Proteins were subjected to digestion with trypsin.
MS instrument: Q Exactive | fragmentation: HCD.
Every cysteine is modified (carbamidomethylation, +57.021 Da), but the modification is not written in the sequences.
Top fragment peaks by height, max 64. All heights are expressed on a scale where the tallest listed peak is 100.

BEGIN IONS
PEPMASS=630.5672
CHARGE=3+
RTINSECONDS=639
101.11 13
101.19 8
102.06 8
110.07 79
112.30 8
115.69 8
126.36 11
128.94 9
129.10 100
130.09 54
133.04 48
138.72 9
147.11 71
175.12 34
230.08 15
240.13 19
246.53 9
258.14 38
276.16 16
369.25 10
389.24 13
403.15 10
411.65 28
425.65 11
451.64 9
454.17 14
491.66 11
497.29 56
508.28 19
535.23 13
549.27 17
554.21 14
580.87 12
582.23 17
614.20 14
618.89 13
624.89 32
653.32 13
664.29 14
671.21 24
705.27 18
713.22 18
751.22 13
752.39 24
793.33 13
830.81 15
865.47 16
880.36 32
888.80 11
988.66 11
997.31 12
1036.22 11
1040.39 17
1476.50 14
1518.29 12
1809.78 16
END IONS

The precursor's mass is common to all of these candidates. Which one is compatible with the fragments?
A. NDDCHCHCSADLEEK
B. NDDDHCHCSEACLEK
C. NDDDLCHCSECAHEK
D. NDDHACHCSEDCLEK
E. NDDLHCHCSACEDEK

D

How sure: 99%
Annotated peaks: {"101.11": "immonium K", "102.06": "immonium E", "110.07": "immonium H", "129.10": "y1-H2O", "130.09": "y1-NH3", "133.04": "immonium C(cam)", "147.11": "y1", "230.08": "b2", "258.14": "y2-H2O", "276.16": "y2", "389.24": "y3", "425.65": "b7 2+", "549.27": "y4", "554.21": "y13 3+", "624.89": "prec-NH3 3+", "664.29": "y5", "671.21": "b11 2+", "713.22": "b6", "751.22": "b12 2+", "793.33": "y6", "830.81": "y13 2+", "880.36": "y7", "1040.39": "y8"}